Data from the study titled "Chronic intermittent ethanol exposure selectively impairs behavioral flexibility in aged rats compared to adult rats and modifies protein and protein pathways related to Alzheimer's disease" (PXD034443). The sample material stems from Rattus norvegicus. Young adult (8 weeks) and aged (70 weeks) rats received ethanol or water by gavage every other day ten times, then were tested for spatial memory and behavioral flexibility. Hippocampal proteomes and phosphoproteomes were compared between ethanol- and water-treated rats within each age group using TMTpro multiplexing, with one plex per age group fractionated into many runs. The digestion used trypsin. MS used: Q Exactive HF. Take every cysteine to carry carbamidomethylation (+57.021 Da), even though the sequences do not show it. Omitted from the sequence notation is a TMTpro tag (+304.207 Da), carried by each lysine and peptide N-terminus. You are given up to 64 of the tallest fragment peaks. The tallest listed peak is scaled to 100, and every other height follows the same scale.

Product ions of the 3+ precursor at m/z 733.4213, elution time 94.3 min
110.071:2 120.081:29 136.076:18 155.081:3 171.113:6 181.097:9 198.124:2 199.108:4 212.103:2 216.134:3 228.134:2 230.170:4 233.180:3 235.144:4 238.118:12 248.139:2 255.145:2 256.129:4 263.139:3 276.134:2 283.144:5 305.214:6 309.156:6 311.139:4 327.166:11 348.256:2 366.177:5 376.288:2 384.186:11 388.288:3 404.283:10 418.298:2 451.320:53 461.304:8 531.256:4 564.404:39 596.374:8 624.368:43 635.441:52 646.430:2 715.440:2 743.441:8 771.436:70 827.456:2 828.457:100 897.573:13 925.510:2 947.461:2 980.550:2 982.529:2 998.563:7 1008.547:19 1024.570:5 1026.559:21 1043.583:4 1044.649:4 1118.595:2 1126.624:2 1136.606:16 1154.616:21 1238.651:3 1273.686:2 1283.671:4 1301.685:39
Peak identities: 451.32 (y1), 564.40 (y2), 635.44 (y3), 897.57 (y5), 1044.65 (y6), 404.28 (b1), 461.30 (b2), 624.37 (b3), 771.44 (b4), 828.46 (b5), 925.51 (b6), 1026.56 (b7), 1154.62 (b8), 1301.69 (b9), 1008.55 (b7-18), 1136.61 (b8-18), 1283.67 (b9-18), 376.29 (a1), 596.37 (a3), 743.44 (a4), 998.56 (a7), 1126.62 (a8), 1273.69 (a9), 155.08 (internal-GP), 171.11 (internal-VA), 181.10 (internal-PT-18), 199.11 (internal-PT), 235.14 (internal-YV-28), 238.12 (internal-GPT-18), 248.14 (internal-QF-28), 256.13 (internal-GPT), 263.14 (internal-YV), 276.13 (internal-QF), 283.14 (internal-YF-28), 309.16 (internal-PTQ-18), 311.14 (internal-YF), 327.17 (internal-PTQ), 384.19 (internal-GPTQ), 120.08 (imm. F), 136.08 (imm. Y), 305.21 (intact tag)
Call: VGYFGPTQFYVALK
Chance of being right: 99%
Monoisotopic mass: 2197.2433 Da
Precursor error: -0.5 ppm
Intensity explained: 92%
Bonds covered: 12 of 13
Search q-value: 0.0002
Protein's organism: Rattus norvegicus